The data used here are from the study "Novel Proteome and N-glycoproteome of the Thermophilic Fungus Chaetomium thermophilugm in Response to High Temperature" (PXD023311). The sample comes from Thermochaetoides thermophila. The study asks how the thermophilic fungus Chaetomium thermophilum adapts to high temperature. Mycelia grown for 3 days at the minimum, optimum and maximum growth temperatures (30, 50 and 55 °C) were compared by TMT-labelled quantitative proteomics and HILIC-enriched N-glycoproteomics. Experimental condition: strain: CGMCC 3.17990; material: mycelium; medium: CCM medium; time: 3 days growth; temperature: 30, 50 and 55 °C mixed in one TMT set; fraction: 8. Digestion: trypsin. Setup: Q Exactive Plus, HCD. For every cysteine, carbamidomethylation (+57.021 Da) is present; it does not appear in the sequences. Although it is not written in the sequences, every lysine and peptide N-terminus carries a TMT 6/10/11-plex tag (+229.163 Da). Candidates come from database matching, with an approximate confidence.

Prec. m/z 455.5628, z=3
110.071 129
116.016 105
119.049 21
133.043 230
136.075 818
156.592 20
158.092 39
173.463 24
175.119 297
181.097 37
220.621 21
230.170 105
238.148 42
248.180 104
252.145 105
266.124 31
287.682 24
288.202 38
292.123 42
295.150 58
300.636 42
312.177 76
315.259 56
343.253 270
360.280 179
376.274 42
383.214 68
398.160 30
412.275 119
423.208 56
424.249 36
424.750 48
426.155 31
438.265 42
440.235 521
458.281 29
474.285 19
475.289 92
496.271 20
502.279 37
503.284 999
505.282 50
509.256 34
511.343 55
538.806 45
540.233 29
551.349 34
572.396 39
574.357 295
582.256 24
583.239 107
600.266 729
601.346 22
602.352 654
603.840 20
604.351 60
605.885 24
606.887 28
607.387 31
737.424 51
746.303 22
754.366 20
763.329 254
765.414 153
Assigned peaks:
175.119	y(1) +R
312.177	y(2) +H
156.592	y(2)^2
383.214	y(3) +A
440.235	y(4) +G
220.621	y(4)^2
600.266	y(5) +C
300.636	y(5)^2
763.329	y(6) +Y
343.253	b(1) +I
503.284	b(2) +C
602.352	b(3) +V
765.414	b(4) +Y
158.092	y(1)-NH3
295.150	y(2)-NH3
423.208	y(4)-NH3
583.239	y(5)-NH3
292.123	y(5)-NH3^2
746.303	y(6)-NH3
315.259	a(1)
475.289	a(2)
574.357	a(3)
737.424	a(4)
266.124	internal-GAH
426.155	internal-CGAH
110.071	imm(H)
133.043	imm(C(cam))
136.075	imm(Y)
230.170	tag ion
Proposed peptides:
  ICVYCGAHR, probability 99%
PTMs: only the fixed ones
Mass error: -1.9 ppm
Intensity explained: 79%
Cleavages seen: 8 of 8
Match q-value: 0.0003
Precursor neutral mass: 1363.667 Da
Order not shown by the fragments: none